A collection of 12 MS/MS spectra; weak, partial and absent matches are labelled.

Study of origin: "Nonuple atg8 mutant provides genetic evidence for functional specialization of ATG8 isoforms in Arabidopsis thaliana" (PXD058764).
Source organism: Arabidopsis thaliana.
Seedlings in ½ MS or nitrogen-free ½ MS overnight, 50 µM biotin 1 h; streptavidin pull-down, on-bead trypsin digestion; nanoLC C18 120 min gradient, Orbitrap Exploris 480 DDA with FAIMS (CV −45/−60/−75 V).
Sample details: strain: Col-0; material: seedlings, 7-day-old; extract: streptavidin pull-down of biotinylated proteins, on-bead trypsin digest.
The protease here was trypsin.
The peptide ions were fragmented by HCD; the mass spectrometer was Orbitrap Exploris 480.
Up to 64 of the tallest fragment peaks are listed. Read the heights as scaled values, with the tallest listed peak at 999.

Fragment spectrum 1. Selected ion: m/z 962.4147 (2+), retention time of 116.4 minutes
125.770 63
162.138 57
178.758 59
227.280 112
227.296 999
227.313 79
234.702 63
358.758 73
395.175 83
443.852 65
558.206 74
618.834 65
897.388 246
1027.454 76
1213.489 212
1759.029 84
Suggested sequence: WPGAEAVGSGDPLEDFC[+45.9877]K 0.60
Neutral mass: 1922.815 Da
What each peak is:
558.206 y4
897.388 y7
1027.454 b11
1213.489 y11

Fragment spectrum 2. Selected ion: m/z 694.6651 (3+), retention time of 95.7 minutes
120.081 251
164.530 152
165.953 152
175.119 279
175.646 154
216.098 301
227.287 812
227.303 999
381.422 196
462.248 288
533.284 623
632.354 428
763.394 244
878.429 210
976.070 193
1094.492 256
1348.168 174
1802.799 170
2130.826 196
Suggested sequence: NTELLSASTATDDMVATWR 0.90
Modifications: none; Neutral mass: 2080.973 Da
What each peak is:
175.119 y1
216.098 b2
462.248 y3
533.284 y4
632.354 y5
763.394 y6
878.429 y7
1094.492 y9

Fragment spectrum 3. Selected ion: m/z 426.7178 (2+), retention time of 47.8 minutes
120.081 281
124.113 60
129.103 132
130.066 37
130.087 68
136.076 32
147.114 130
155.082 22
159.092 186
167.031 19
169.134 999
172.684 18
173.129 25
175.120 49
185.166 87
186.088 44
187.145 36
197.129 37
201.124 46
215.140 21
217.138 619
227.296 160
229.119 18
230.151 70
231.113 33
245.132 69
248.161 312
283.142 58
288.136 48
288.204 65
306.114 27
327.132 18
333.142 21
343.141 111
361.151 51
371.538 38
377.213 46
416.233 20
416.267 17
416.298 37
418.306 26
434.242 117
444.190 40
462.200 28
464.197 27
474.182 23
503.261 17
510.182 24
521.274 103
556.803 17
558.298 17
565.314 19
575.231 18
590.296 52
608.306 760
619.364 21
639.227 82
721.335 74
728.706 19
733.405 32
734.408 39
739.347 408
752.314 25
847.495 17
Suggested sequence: LMSSWTK 0.99
Modifications: none; Neutral mass: 851.421 Da
What each peak is:
129.103 y1-H2O
130.087 y1-NH3
147.114 y1
159.092 W immonium
217.138 a2
230.151 y2-H2O
245.132 b2
248.161 y2
288.136 WT internal
306.114 MSS internal
343.141 SSW-H2O internal
361.151 SSW internal
416.233 y3-H2O
434.242 y3
462.200 SSWT internal
503.261 y4-H2O
521.274 y4
590.296 y5-H2O
608.306 y5
721.335 y6-H2O
739.347 y6

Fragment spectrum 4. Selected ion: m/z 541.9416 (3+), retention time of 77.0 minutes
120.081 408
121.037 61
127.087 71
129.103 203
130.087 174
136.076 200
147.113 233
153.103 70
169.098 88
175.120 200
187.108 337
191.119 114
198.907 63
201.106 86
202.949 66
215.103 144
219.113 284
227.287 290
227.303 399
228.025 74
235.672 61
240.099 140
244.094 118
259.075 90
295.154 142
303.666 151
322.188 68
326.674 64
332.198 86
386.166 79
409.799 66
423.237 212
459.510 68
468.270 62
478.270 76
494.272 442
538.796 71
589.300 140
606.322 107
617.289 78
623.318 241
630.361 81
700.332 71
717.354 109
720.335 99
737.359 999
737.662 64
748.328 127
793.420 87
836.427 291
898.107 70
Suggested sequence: FAIEQQAVNEATFR 0.99
Modifications: none; Neutral mass: 1622.803 Da
What each peak is:
120.081 F immonium
175.120 y1
191.119 a2
219.113 b2
244.094 NE internal
322.188 y2
332.198 b3
386.166 EQQ internal
423.237 y3
494.272 y4
589.300 b5
623.318 y5
700.332 b6-NH3
717.354 b6
720.335 y6-NH3
737.359 y6
836.427 y7

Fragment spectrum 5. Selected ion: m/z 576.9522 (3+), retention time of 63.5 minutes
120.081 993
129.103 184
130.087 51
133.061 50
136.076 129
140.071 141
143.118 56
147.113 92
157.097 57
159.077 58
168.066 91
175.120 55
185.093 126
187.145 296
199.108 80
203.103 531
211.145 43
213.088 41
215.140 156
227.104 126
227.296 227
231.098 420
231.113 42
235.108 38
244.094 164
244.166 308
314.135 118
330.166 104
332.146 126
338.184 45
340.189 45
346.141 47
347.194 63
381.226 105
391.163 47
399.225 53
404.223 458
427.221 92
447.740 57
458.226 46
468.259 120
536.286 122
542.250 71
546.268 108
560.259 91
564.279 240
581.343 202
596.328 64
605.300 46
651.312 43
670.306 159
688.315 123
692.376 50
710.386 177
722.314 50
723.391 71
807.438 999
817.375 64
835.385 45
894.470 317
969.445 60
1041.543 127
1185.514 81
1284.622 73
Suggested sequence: TETLDQFSPELSHPK 0.99
Modifications: none; Neutral mass: 1727.835 Da
What each peak is:
120.081 F immonium
129.103 y1-H2O
130.087 y1-NH3
147.113 y1
157.097 SP-CO internal
185.093 SP internal
187.145 TL-CO internal
199.108 PE-CO internal
203.103 a2
213.088 b2-H2O
215.140 TL internal
227.104 PE internal
231.098 b2
235.108 FS internal
244.094 DQ internal
244.166 y2
314.135 b3-H2O
330.166 TLD internal
332.146 b3
338.184 LSH internal
340.189 PEL internal
381.226 y3
391.163 DQF internal
404.223 y7++
427.221 b4-H2O
447.740 y8++
458.226 TLDQ internal
468.259 y4
542.250 b5-H2O
560.259 b5
564.279 PELSH internal
581.343 y5
670.306 b6-H2O
688.315 b6
692.376 y6-H2O
710.386 y6
807.438 y7
817.375 b7-H2O
835.385 b7
894.470 y8
1041.543 y9
1284.622 y11

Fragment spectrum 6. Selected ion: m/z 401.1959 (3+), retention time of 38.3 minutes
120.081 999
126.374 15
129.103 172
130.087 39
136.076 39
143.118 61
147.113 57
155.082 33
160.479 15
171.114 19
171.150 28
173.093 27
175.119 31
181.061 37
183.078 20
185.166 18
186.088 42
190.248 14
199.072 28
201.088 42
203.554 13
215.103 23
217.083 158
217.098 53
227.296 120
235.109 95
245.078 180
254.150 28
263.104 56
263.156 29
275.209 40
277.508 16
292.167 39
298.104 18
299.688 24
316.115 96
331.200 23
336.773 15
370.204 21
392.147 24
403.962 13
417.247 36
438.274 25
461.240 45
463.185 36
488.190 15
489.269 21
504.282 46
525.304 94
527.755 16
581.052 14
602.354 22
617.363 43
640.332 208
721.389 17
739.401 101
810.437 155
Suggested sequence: FDEAVDSYKK 0.99
Modifications: none; Neutral mass: 1200.566 Da
What each peak is:
120.081 F immonium
129.103 y1-H2O
130.087 y1-NH3
136.076 Y immonium
143.118 AV-CO internal
147.113 y1
171.114 AV internal
173.093 EA-CO internal
183.078 EA-H2O internal
201.088 EA internal
215.103 VD internal
217.083 DE-CO internal
235.109 a2
245.078 DE internal
254.150 y4-H2O++
263.104 b2
263.156 y4++
275.209 y2
292.167 YK internal
298.104 DEA-H2O internal
316.115 DEA internal
370.204 y6++
392.147 b3
438.274 y3
461.240 y8-H2O++
463.185 b4
525.304 y4
527.755 y9++
640.332 y5
721.389 y6-H2O
739.401 y6
810.437 y7

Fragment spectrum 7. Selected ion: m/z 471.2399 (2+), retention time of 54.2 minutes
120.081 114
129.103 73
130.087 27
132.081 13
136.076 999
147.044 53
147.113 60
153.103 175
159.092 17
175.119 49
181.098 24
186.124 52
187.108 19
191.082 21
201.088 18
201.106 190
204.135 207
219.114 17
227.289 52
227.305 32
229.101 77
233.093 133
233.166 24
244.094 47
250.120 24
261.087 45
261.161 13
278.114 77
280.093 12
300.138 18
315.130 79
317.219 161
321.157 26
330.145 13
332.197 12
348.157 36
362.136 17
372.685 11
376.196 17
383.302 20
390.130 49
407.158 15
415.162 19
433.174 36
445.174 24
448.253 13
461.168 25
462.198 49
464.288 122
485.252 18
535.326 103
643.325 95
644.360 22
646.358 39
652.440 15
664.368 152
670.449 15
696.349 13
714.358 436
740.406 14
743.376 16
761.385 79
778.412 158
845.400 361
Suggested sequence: YNEAFLGK 0.99
Modifications: none; Neutral mass: 940.465 Da
What each peak is:
120.081 F immonium
129.103 y1-H2O
130.087 y1-NH3
136.076 Y immonium
147.113 y1
186.124 y2-H2O
187.108 y2-NH3
201.088 EA internal
204.135 y2
219.114 AF internal
233.166 FL-CO internal
244.094 NE internal
250.120 a2
261.087 b2-NH3
261.161 FL internal
278.114 b2
315.130 NEA internal
317.219 y3
330.145 EAF-H2O internal
332.197 AFL internal
348.157 EAF internal
390.130 b3-NH3
407.158 b3
461.168 b4-NH3
462.198 NEAF internal
464.288 y4
535.326 y5
646.358 y6-H2O
664.368 y6
761.385 y7-NH3
778.412 y7

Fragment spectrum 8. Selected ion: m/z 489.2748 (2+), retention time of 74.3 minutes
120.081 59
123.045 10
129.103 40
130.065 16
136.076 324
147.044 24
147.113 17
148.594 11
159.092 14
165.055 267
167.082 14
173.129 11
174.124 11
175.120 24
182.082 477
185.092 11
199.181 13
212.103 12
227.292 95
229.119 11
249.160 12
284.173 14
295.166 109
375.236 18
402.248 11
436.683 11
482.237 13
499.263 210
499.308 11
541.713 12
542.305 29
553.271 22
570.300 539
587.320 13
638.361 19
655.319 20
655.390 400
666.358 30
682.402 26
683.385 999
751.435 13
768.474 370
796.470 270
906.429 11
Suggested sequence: RNLDALLY 0.99
Modifications: none; Neutral mass: 976.535 Da
What each peak is:
136.076 Y immonium
182.082 y1
229.119 LD internal
295.166 y2
482.237 b4-NH3
499.263 b4
542.305 a5
553.271 b5-NH3
570.300 b5
655.390 a6
666.358 b6-NH3
683.385 b6
768.474 a7
796.470 b7

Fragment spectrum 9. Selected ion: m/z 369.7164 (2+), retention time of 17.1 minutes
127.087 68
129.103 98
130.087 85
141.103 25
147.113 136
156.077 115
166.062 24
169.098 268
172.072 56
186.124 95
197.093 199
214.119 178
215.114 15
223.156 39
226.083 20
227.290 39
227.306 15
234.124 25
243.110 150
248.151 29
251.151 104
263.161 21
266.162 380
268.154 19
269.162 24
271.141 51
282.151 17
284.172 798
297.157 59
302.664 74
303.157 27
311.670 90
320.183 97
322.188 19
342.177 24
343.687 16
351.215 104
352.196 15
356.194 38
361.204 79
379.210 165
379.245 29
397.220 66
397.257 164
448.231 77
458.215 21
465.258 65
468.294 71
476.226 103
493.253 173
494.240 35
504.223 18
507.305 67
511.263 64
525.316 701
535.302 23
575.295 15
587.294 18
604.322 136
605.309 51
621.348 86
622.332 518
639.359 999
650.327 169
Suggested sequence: VNGAIHK 0.99
Modifications: none; Neutral mass: 737.418 Da
What each peak is:
129.103 y1-H2O
130.087 y1-NH3
147.113 y1
172.072 NG internal
186.124 a2
197.093 b2-NH3
214.119 b2
223.156 IH-CO internal
243.110 NGA internal
251.151 IH internal
263.161 y5++
266.162 y2-H2O
271.141 b3
284.172 y2
311.670 y6-NH3++
320.183 y6++
322.188 AIH internal
342.177 b4
356.194 NGAI internal
361.204 precursor-NH3++
379.210 GAIH internal
379.245 y3-H2O
397.257 y3
468.294 y4
525.316 y5
575.295 b6-NH3
622.332 y6-NH3
639.359 y6

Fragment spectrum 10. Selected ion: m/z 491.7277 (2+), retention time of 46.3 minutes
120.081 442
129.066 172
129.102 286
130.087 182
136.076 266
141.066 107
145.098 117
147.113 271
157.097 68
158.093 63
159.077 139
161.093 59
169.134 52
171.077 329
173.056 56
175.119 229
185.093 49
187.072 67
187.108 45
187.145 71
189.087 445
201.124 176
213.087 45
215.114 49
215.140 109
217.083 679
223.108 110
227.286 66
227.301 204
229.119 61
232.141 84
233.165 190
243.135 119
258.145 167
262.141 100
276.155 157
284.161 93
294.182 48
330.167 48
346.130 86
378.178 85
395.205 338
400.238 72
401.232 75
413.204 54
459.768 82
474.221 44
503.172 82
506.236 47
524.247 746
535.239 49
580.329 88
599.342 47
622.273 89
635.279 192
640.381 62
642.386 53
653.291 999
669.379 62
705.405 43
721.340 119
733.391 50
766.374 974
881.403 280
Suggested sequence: TDLEEYGR 0.99
Modifications: none; Neutral mass: 981.441 Da
What each peak is:
136.076 Y immonium
158.093 y1-NH3
175.119 y1
189.087 a2
201.124 DL-CO internal
215.114 y2-NH3
215.140 LE-CO internal
217.083 b2
229.119 DL internal
232.141 y2
243.135 LE internal
330.167 b3
378.178 y3-NH3
395.205 y3
506.236 y4-H2O
524.247 y4
535.239 LEEY internal
635.279 y5-H2O
653.291 y5
766.374 y6
881.403 y7

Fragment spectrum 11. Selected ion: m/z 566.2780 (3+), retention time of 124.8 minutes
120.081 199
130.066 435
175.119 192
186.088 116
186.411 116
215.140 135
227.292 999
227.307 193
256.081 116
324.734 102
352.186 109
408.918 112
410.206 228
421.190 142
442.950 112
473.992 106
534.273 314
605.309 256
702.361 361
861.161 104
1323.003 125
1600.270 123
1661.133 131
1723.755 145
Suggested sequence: [-17.0265]-QLGQLLDEDPALMDR 0.90
Modifications: cyclisation to pyroglutamate on the N-terminus; Neutral mass: 1695.812 Da
What each peak is:
175.119 y1
410.206 b4
421.190 y3
534.273 y4
605.309 y5
702.361 y6

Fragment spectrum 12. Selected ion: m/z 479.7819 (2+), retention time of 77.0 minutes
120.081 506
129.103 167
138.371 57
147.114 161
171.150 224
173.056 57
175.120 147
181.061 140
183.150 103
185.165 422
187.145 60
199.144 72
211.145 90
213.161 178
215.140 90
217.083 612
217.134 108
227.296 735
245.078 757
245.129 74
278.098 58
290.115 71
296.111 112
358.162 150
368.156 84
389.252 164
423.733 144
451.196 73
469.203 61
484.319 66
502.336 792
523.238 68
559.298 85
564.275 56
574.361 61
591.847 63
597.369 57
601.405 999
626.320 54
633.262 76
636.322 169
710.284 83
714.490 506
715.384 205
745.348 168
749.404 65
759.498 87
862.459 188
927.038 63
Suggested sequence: DEIVLTLR 0.99
Modifications: none; Neutral mass: 957.549 Da
What each peak is:
175.120 y1
185.165 IV-CO internal
187.145 LT-CO internal
213.161 IV internal
215.140 LT internal
217.083 a2
245.078 b2
358.162 b3
389.252 y3
502.336 y4
601.405 y5
714.490 y6